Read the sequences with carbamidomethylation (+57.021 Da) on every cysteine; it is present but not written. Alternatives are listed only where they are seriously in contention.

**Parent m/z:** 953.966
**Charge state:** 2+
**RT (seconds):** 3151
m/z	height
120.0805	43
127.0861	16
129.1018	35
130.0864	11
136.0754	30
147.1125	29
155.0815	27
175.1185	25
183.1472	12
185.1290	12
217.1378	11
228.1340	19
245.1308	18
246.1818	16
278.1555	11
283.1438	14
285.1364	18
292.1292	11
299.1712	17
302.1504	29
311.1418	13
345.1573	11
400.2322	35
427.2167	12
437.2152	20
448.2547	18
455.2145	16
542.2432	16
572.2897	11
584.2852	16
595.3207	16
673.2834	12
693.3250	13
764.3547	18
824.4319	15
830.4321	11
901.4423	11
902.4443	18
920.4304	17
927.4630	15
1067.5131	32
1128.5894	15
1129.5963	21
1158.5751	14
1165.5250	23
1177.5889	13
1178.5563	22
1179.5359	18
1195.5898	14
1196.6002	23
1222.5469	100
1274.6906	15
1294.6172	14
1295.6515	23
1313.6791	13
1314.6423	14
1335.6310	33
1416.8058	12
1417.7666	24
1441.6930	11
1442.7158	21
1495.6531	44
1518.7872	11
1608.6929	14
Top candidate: GVAALCIGGGMGVAMCVQR (90%)
PTMs: only the fixed ones; Matched intensity: 28%; Bond coverage: 8 of 18; Residues the ladder does not order: G1-A3, G9-V13, A14-Q18
Peak labels: 129.1018 a2, 175.1185 y1, 228.1340 b3, 299.1712 b4, 345.1573 int. ALC, 572.2897 b6, 764.3547 y6, 1165.5250 y11, 1196.6002 b14-H2O, 1222.5469 y12, 1335.6310 y13, 1495.6531 y14
Another precursor seems to contribute: GPFYFVQGADTQFGLMK (2+, m/z 953.46): 147.1125 y1, 155.0815 b2, 278.1555 y2, 302.1504 b3, 448.2547 y4, 824.4319 y7, 1067.5131 y10

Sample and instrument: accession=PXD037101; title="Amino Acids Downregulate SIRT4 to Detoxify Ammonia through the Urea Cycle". Taxonomy: Mus musculus. Sample details: material: liver; extract: carbamyl-lysine peptide immunoenrichment. Enzyme: trypsin. MS instrument: Orbitrap Fusion Lumos | fragmentation: HCD.